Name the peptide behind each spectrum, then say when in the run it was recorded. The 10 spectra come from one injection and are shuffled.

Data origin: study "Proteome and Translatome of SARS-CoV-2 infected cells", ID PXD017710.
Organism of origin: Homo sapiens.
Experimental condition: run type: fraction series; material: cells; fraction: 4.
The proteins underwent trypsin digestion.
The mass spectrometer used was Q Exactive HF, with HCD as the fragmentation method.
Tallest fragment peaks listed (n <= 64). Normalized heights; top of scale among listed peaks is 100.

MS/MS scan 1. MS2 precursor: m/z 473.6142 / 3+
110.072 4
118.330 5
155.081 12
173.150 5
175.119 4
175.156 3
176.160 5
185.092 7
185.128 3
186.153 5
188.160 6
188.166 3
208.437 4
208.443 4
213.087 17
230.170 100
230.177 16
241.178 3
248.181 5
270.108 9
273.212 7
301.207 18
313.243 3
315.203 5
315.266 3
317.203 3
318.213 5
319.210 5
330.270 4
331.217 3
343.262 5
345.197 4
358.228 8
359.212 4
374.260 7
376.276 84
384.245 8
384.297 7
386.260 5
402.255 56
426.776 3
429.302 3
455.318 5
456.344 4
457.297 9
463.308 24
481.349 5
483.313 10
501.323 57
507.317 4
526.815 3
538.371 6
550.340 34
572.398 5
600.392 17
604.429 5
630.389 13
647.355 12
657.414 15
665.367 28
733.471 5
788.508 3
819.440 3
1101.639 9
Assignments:
* 155.08 = internal GP
* 185.09 = internal PD-CO
* 213.09 = internal PD
* 230.17 = whole tag
* 270.11 = internal GPD
* 273.21 = a1
* 301.21 = b1
* 374.26 = a2
* 376.28 = y1
* 384.25 = b2-H2O
* 402.26 = b2
* 463.31 = y2
* 483.31 = b3-H2O
* 501.32 = b3
* 550.34 = y3
* 572.40 = a4
* 600.39 = b4
* 647.36 = y4-H2O
* 657.41 = b5
* 665.37 = y4
* 819.44 = y6
Top hit: (+229.16)-ATVVGPDSSK(+229.16), high, 99%
RT: 33.9 min

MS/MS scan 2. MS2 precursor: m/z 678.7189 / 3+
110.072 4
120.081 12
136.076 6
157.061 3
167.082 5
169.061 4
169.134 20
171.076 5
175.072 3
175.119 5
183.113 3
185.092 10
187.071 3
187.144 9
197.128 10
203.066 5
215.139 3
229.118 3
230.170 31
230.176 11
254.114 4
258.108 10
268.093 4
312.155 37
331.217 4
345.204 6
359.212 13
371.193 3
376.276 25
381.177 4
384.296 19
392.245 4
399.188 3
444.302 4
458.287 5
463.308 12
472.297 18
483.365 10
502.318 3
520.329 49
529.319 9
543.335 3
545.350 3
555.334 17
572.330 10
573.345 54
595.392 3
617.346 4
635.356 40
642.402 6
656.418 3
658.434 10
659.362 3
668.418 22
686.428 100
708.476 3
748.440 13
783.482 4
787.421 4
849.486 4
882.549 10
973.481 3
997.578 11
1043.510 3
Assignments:
* 169.13 = internal PV-CO
* 175.07 = internal DS-CO
* 187.14 = internal LT-CO
* 197.13 = internal PV
* 203.07 = internal DS
* 215.14 = internal LT
* 229.12 = internal LD
* 230.17 = whole tag
* 312.16 = internal PVD
* 331.22 = a1
* 359.21 = b1
* 376.28 = y1
* 399.19 = internal PVDS
* 444.30 = a2
* 463.31 = y2
* 472.30 = b2
* 502.32 = y3-H2O
* 520.33 = y3
* 545.35 = a3
* 555.33 = b3-H2O
* 573.35 = b3
* 617.35 = y4-H2O
* 635.36 = y4
* 658.43 = a4
* 668.42 = b4-H2O
* 686.43 = b4
* 748.44 = y5
* 783.48 = b5
* 849.49 = y6
* 882.55 = b6
* 997.58 = b7
Top hit: (+229.16)-ELTLPVDSTTLDGSK(+229.16), high, 99%
RT: 99.2 min

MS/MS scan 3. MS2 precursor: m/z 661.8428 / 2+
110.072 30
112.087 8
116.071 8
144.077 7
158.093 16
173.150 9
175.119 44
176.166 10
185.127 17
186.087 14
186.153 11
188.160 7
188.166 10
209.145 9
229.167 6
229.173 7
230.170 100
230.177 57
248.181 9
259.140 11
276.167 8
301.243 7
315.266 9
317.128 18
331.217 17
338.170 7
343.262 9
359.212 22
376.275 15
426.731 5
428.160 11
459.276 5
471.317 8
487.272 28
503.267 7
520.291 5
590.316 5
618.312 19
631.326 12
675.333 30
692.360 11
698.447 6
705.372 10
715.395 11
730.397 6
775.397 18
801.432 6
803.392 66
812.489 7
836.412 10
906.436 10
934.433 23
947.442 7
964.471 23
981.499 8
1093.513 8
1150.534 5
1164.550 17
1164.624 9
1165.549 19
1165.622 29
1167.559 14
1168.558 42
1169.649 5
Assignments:
* 112.09 = immonium R-NH3
* 158.09 = y1-NH3
* 175.12 = y1
* 230.17 = whole tag
* 259.14 = y2-NH3
* 276.17 = y2
* 317.13 = internal QMG
* 331.22 = a1
* 359.21 = b1
* 459.28 = a2
* 487.27 = b2
* 503.27 = y4-NH3
* 520.29 = y4
* 590.32 = a3
* 618.31 = b3
* 631.33 = y5-NH3
* 675.33 = b4
* 705.37 = y6
* 775.40 = a5
* 803.39 = b5
* 836.41 = y7
* 906.44 = a6
* 934.43 = b6
* 947.44 = y8-NH3
* 964.47 = y8
Top hit: (+229.16)-EQMGQMLTR, high, 99%
RT: 41.8 min

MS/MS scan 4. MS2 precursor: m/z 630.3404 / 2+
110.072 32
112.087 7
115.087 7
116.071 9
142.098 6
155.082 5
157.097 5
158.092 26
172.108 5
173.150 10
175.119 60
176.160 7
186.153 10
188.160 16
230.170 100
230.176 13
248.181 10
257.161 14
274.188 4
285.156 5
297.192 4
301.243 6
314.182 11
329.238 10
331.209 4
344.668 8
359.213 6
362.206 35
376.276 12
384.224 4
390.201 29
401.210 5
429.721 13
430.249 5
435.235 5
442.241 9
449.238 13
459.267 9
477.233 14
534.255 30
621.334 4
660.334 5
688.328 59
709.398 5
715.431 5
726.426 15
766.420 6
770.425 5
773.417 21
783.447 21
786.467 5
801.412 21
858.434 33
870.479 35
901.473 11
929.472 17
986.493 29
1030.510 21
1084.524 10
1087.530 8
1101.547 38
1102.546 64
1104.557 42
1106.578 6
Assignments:
* 112.09 = immonium R-NH3
* 155.08 = internal GP
* 157.10 = internal GV
* 158.09 = y1-NH3
* 175.12 = y1
* 230.17 = whole tag
* 257.16 = y2-NH3
* 274.19 = y2
* 285.16 = internal GAGV
* 314.18 = y3-NH3
* 331.21 = y3
* 362.21 = a1
* 390.20 = b1
* 442.24 = y5-NH3
* 449.24 = a2
* 459.27 = y5
* 477.23 = b2
* 534.26 = b3
* 621.33 = prec-H2O²⁺
* 660.33 = a5
* 688.33 = b5
* 709.40 = y8-NH3
* 726.43 = y8
* 766.42 = y9-NH3
* 773.42 = a6
* 783.45 = y9
* 801.41 = b6
* 858.43 = b7
* 870.48 = y10
* 901.47 = a8
* 929.47 = b8
* 986.49 = b9
Top hit: (+229.16)-C(+57.02)SGPGLGAGVR, high, 99%
RT: 25.0 min

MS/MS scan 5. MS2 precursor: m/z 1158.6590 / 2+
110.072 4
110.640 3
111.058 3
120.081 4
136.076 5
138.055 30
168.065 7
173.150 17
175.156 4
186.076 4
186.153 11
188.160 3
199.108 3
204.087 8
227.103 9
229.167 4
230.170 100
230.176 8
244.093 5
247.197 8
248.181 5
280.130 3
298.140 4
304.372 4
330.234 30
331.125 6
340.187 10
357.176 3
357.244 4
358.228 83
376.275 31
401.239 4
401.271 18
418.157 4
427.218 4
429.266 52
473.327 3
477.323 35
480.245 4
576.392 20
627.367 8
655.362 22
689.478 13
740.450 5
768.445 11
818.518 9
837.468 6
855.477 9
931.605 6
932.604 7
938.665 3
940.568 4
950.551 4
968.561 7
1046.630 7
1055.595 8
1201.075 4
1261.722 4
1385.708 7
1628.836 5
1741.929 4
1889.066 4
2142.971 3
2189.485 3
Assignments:
* 199.11 = internal PE-CO
* 227.10 = internal PE
* 230.17 = whole tag
* 244.09 = internal QD
* 280.13 = internal APE-H2O
* 298.14 = internal APE
* 330.23 = a1
* 331.13 = internal SQD
* 340.19 = internal PEL
* 357.18 = internal QDL
* 358.23 = b1
* 376.28 = y1
* 401.24 = internal LSLS
* 401.27 = a2
* 418.16 = internal SSQD
* 427.22 = internal PELS
* 429.27 = b2
* 477.32 = y2
* 576.39 = y3
* 627.37 = a4
* 655.36 = b4
* 689.48 = y4
* 740.45 = a5
* 768.45 = b5
* 818.52 = y5
* 837.47 = b6-H2O
* 855.48 = b6
* 931.61 = y6
* 932.60 = y6 13C
* 940.57 = a7
* 950.55 = b7-H2O
* 968.56 = b7
* 1046.63 = y7
* 1055.60 = b8
* 1261.72 = y9
* 1385.71 = b11
Top hit: (+229.16)-QAPELSLSSQDLELVTK(+229.16), high, 99%
RT: 113.9 min

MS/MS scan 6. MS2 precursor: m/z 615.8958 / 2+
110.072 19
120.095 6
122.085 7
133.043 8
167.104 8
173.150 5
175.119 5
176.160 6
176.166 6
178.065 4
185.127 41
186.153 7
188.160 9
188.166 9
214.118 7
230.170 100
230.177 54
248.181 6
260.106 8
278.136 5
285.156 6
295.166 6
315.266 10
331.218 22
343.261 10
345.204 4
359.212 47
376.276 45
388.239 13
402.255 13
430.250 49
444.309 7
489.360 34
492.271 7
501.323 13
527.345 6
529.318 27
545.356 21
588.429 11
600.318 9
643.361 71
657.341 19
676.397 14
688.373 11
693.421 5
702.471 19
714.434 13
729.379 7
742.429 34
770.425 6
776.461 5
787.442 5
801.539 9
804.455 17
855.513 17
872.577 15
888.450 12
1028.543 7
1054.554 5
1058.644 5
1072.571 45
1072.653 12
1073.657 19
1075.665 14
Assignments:
* 230.17 = whole tag
* 285.16 = internal AVN
* 331.22 = a1
* 359.21 = b1
* 376.28 = y1
* 402.26 = a2
* 430.25 = b2
* 489.36 = y2
* 501.32 = a3
* 529.32 = b3
* 588.43 = y3
* 643.36 = b4
* 702.47 = y4
* 714.43 = a5
* 742.43 = b5
* 801.54 = y5
* 855.51 = b6
* 872.58 = y6
Top hit: (+229.16)-EAVNVLK(+229.16), high, 99%
RT: 54.1 min

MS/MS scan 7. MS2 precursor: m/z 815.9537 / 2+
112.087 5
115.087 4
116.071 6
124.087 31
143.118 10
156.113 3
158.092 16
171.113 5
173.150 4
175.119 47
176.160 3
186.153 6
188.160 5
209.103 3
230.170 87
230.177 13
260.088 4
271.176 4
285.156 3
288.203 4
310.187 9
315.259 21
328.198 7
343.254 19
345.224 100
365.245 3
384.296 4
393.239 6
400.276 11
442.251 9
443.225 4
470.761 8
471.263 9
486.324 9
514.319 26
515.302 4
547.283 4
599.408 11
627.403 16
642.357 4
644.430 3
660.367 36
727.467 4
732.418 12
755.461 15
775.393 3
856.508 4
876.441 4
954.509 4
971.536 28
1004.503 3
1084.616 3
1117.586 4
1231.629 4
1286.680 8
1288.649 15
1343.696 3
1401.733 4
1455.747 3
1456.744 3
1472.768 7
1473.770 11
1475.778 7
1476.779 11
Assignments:
* 112.09 = immonium R-NH3
* 143.12 = internal GL-CO
* 158.09 = y1-NH3
* 171.11 = internal GL
* 175.12 = y1
* 230.17 = whole tag
* 260.09 = internal SDG
* 271.18 = y2-NH3
* 285.16 = internal GNL
* 288.20 = y2
* 315.26 = a1
* 328.20 = y3-NH3
* 343.25 = b1
* 345.22 = y3
* 400.28 = b2
* 443.23 = y4-NH3
* 486.32 = a3
* 514.32 = b3
* 547.28 = y5
* 599.41 = a4
* 627.40 = b4
* 642.36 = y6-H2O
* 660.37 = y6
* 727.47 = a5
* 755.46 = b5
* 775.39 = y7
* 856.51 = b6
* 876.44 = y8
* 954.51 = b7-NH3
* 971.54 = b7
* 1004.50 = y9
* 1084.62 = b8
* 1117.59 = y10
* 1231.63 = y11
* 1286.68 = b10
* 1288.65 = y12
* 1343.70 = b11
Top hit: (+229.16)-IGNLQTDLSDGLR, high, 99%
RT: 89.5 min

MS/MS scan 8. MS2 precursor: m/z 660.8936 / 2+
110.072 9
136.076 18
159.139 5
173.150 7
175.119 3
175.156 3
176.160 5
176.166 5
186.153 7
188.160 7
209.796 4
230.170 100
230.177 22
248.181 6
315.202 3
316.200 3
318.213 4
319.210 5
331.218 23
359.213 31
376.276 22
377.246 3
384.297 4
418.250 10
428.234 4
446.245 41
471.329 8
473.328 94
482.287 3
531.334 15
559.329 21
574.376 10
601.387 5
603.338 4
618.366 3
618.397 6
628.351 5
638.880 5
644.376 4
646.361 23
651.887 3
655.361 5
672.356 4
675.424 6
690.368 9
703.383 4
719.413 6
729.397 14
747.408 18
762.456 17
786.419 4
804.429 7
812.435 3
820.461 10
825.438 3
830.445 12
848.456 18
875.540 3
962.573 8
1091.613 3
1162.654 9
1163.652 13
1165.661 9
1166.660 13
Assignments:
* 230.17 = whole tag
* 331.22 = a1
* 359.21 = b1
* 376.28 = y1
* 418.25 = a2
* 428.23 = b2-H2O
* 446.25 = b2
* 473.33 = y2
* 531.33 = a3
* 559.33 = b3
* 574.38 = y3
* 618.37 = a4
* 628.35 = b4-H2O
* 646.36 = b4
* 651.89 = prec-H2O²⁺
* 675.42 = y4
* 719.41 = a5
* 729.40 = b5-H2O
* 747.41 = b5
* 762.46 = y5
* 820.46 = a6
* 830.45 = b6-H2O
* 848.46 = b6
* 875.54 = y6
* 962.57 = y7
Top hit: (+229.16)-ESISTTPK(+229.16), high, 99%
RT: 30.0 min

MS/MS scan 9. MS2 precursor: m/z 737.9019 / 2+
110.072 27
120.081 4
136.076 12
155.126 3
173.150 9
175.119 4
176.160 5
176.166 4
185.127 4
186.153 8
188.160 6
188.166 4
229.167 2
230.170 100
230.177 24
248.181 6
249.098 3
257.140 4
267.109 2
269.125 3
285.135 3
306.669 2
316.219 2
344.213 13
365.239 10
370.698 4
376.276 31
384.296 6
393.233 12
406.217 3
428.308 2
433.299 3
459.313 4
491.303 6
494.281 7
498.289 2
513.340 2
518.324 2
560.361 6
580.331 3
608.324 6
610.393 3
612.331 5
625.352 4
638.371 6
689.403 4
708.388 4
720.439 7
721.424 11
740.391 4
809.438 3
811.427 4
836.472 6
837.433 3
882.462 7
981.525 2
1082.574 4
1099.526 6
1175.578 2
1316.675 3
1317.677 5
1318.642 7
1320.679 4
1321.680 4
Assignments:
* 120.08 = immonium F
* 136.08 = immonium Y
* 230.17 = whole tag
* 365.24 = a1
* 376.28 = y1
* 393.23 = b1
* 491.30 = y2
* 494.28 = b2
* 580.33 = a3
* 608.32 = b3
* 638.37 = y3
* 809.44 = a5
* 837.43 = b5
* 981.53 = y6
* 1082.57 = y7
* 1099.53 = b7
Top hit: (+229.16)-YTNQTFDK(+229.16), high, 99%
Likely also present: (+229.16)-NPGNQAAYEHFETM(+15.99)K(+229.16) [z=3] - b3 498.29, b4 612.33, b5 740.39, b6 811.43, b7 882.46
RT: 42.9 min

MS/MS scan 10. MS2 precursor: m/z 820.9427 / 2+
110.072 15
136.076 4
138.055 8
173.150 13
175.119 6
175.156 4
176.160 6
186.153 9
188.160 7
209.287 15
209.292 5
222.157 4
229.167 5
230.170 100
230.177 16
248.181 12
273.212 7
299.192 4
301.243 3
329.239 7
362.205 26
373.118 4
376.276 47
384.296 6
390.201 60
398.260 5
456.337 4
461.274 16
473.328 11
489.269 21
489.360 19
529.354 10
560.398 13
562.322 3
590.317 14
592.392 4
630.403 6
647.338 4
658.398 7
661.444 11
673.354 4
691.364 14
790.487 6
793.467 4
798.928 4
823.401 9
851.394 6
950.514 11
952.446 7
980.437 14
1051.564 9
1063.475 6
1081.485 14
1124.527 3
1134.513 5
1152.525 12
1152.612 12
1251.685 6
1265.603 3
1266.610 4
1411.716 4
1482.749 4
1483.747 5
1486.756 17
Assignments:
* 230.17 = whole tag
* 362.21 = a1
* 376.28 = y1
* 390.20 = b1
* 461.27 = a2
* 489.27 = b2
* 489.36 = y2
* 560.40 = y3
* 562.32 = a3
* 590.32 = b3
* 661.44 = y4
* 673.35 = b4-H2O
* 691.36 = b4
* 790.49 = y5
* 823.40 = a5
* 851.39 = b5
* 950.51 = y6
* 952.45 = a6
* 980.44 = b6
* 1051.56 = y7
* 1063.48 = b7-H2O
* 1081.49 = b7
* 1124.53 = a8
* 1134.51 = b8-H2O
* 1152.53 = b8
* 1152.61 = y8
* 1251.69 = y9
* 1265.60 = b9
* 1266.61 = b9 13C
Top hit: (+229.16)-C(+57.02)VTTC(+57.02)ETALK(+229.16), high, 99%
RT: 46.8 min